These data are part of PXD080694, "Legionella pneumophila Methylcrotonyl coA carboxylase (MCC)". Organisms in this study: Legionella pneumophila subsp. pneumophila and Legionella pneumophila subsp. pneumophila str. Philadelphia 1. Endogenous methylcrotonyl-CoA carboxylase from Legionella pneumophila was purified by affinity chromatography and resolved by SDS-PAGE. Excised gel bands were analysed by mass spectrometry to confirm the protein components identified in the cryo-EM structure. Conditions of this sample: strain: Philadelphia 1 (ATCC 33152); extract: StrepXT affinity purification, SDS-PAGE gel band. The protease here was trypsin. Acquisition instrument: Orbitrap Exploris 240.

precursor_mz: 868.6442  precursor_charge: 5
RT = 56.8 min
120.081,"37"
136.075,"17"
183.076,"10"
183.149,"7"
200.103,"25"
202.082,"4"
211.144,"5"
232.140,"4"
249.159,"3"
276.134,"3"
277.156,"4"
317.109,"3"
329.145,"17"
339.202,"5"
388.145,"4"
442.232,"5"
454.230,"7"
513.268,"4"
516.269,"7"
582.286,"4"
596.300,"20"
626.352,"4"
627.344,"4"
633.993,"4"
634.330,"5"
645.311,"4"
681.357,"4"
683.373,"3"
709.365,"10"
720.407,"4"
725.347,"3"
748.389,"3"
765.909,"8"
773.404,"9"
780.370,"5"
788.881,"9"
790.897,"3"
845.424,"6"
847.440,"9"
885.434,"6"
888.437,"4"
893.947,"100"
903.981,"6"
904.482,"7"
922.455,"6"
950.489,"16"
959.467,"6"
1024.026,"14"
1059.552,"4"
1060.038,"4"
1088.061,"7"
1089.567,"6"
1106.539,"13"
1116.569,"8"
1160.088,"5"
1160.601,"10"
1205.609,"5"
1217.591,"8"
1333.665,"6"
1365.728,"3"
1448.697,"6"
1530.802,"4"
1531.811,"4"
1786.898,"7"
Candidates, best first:
  AQEIALINH[+57.0215]LPC[+57.0215]IYLVDSGGAFLPLQDQVFADKEHFGR | 65%
Assignments:
120.081 F immonium
136.075 Y immonium
183.076 b2-NH3
183.149 internal-LP-CO
200.103 b2
202.082 internal-SGG
211.144 internal-LP
232.140 y2
249.159 internal-IY-CO
276.134 internal-GAF
277.156 internal-IY
317.109 internal-DSGG
329.145 b3
339.202 internal-PLQ
442.232 b4
454.230 internal-PLQD
513.268 b5
516.269 y4
582.286 internal-PLQDQ
596.300 y15 3+
626.352 b6
633.993 y16 3+
634.330 y16 3+ iso1
645.311 y5
681.357 internal-PLQDQV
709.365 b12 2+
765.909 b13 2+
773.404 y6
780.370 y13-NH3 2+
788.881 y13 2+
845.424 y14 2+
847.440 b14 2+
885.434 y15-NH3 2+
888.437 y7
893.947 y15 2+
903.981 b15 2+
904.482 b15 2+ iso1
950.489 y16 2+
959.467 y8
1024.026 y17 2+
1059.552 y18 2+
1088.061 y19 2+
1106.539 y9
1116.569 y20 2+
1160.088 y21 2+
1205.609 y10
1217.591 y22 2+
1333.665 y11
1448.697 y12
1530.802 b13
1531.811 b13 iso1
1786.898 y15